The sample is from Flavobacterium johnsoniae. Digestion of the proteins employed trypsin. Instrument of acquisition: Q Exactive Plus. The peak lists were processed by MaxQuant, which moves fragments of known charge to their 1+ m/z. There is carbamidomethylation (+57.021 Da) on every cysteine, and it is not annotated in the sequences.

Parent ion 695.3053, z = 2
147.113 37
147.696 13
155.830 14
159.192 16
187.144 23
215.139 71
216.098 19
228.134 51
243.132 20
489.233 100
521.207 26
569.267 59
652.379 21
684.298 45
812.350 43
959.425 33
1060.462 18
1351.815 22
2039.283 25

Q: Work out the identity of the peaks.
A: 216.10 (b2) | 569.27 (y5) | 684.30 (y6) | 812.35 (y7) | 959.43 (y8) | 1060.46 (y9)

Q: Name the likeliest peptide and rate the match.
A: NTNTFQDYGSSR
Estimated confidence: 0.99

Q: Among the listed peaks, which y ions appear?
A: y5, y6, y7, y8 and y9.